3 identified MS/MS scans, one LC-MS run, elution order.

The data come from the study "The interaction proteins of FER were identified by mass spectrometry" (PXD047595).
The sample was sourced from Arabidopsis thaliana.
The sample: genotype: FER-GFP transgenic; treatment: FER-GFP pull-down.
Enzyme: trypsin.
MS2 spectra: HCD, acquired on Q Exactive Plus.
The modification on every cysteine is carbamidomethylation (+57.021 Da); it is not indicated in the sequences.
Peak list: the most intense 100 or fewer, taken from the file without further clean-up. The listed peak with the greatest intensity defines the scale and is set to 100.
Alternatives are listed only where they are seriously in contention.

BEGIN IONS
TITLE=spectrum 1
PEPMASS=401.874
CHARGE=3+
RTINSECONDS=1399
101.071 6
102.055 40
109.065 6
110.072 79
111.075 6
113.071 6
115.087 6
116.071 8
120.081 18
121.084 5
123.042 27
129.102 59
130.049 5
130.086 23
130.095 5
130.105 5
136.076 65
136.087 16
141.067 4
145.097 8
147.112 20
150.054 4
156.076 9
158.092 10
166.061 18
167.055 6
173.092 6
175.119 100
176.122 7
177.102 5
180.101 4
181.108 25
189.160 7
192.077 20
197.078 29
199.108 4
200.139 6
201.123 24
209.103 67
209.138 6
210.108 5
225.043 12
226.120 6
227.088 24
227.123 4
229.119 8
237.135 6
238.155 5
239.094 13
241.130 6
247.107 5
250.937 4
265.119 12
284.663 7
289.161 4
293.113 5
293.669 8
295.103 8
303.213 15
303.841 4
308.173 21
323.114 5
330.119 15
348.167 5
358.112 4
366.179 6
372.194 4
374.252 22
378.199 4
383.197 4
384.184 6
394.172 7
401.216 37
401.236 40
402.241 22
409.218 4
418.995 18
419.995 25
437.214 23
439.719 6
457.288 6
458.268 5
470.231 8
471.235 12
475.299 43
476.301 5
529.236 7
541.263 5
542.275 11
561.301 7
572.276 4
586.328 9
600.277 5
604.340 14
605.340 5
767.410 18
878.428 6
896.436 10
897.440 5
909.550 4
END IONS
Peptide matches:
#1 AHVEYETAKR | 0.99
Neutral mass: 1202.600 Da
Peak assignments:
| m/z | ion |
|---|---|
| 102.055 | E immonium |
| 110.072 | H immonium |
| 111.075 | H immonium M+1 |
| 136.076 | Y immonium |
| 145.097 | internal TA-CO |
| 158.092 | y1-NH3 |
| 173.092 | internal TA |
| 175.119 | y1 |
| 176.122 | y1 M+1 |
| 181.108 | a2 |
| 200.139 | internal AK |
| 201.123 | internal VE-CO |
| 209.103 | b2 |
| 209.138 | internal HV-CO |
| 210.108 | b2 M+1 |
| 229.119 | internal VE |
| 237.135 | internal HV |
| 238.155 | y4(2+) |
| 265.119 | internal EY-CO |
| 293.113 | internal EY |
| 293.669 | y5-H2O(2+) |
| 303.213 | y2 |
| 308.173 | b3 |
| 348.167 | internal HVE-H2O |
| 366.179 | internal HVE |
| 374.252 | y3 |
| 378.199 | y9(3+) |
| 409.218 | a4 |
| 437.214 | b4 |
| 439.719 | y7-H2O(2+) |
| 457.288 | y4-H2O |
| 458.268 | y4-NH3 |
| 475.299 | y4 |
| 476.301 | y4 M+1 |
| 586.328 | y5-H2O |
| 600.277 | b5 |
| 604.340 | y5 |
| 605.340 | y5 M+1 |
| 767.410 | y6 |
| 878.428 | y7-H2O |
| 896.436 | y7 |
| 897.440 | y7 M+1 |

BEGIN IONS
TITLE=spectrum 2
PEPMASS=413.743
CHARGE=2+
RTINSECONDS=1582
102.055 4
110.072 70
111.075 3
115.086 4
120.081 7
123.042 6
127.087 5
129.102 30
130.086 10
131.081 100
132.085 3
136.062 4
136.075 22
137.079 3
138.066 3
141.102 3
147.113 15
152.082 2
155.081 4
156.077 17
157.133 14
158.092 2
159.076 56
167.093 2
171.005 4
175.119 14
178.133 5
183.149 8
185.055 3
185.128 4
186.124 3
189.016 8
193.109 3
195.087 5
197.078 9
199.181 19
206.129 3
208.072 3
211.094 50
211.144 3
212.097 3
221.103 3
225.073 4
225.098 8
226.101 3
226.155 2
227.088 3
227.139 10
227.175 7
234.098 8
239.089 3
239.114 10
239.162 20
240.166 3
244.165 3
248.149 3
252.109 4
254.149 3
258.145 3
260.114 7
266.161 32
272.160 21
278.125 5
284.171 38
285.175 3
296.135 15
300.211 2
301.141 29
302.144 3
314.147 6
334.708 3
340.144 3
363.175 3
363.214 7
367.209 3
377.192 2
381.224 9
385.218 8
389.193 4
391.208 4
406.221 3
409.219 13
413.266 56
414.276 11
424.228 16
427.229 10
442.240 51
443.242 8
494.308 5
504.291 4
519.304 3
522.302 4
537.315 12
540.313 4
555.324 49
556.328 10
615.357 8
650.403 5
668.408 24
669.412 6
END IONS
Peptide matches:
#1 SALLGTHK | 0.99
Neutral mass: 825.471 Da
Peak assignments:
| m/z | ion |
|---|---|
| 110.072 | H immonium |
| 111.075 | H immonium M+1 |
| 129.102 | y1-H2O |
| 130.086 | y1-NH3 |
| 131.081 | a2 |
| 132.085 | a2 M+1 |
| 147.113 | y1 |
| 157.133 | internal AL-CO |
| 159.076 | b2 |
| 185.128 | internal AL |
| 199.181 | internal LL-CO |
| 221.103 | internal TH-H2O |
| 227.175 | internal LL |
| 239.114 | internal TH |
| 244.165 | a3 |
| 254.149 | b3-H2O |
| 266.161 | y2-H2O |
| 272.160 | b3 |
| 278.125 | internal GTH-H2O |
| 284.171 | y2 |
| 285.175 | y2 M+1 |
| 296.135 | internal GTH |
| 334.708 | y6(2+) |
| 367.209 | y3-H2O |
| 385.218 | y3 |
| 409.219 | internal LGTH |
| 424.228 | y4-H2O |
| 442.240 | y4 |
| 443.242 | y4 M+1 |
| 537.315 | y5-H2O |
| 555.324 | y5 |
| 556.328 | y5 M+1 |
| 650.403 | y6-H2O |
| 668.408 | y6 |
| 669.412 | y6 M+1 |

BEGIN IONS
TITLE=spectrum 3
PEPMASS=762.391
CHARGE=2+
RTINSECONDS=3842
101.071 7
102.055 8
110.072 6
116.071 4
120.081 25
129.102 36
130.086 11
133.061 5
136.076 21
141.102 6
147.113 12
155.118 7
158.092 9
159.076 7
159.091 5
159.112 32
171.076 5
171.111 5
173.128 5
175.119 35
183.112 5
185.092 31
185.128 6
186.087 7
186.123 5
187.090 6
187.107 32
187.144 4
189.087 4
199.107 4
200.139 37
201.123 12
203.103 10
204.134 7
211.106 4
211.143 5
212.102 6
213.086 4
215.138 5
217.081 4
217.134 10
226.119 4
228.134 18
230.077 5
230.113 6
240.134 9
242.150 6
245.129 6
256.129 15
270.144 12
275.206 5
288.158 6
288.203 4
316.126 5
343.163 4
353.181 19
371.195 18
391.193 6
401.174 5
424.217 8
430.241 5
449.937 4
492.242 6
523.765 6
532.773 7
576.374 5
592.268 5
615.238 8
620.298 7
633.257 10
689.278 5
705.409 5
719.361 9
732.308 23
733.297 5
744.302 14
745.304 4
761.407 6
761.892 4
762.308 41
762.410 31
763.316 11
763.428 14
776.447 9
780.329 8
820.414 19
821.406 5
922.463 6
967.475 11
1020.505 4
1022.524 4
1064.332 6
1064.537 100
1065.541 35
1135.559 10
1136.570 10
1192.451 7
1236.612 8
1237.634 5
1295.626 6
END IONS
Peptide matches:
#1 SVTTAPFTVQTSER | 0.99
Neutral mass: 1522.767 Da
Peak assignments:
| m/z | ion |
|---|---|
| 101.071 | Q immonium |
| 102.055 | E immonium |
| 120.081 | F immonium |
| 158.092 | y1-NH3 |
| 159.112 | a2 |
| 175.119 | y1 |
| 187.107 | b2 |
| 270.144 | b3-H2O |
| 288.158 | b3 |
| 371.195 | b4-H2O |
| 391.193 | y3 |
| 492.242 | y4 |
| 523.765 | y9-H2O(2+) |
| 532.773 | y9(2+) |
| 620.298 | y5 |
| 719.361 | y6 |
| 820.414 | y7 |
| 967.475 | y8 |
| 1064.537 | y9 |
| 1065.541 | y9 M+1 |
| 1135.559 | y10 |
| 1136.570 | y10 M+1 |
| 1236.612 | y11 |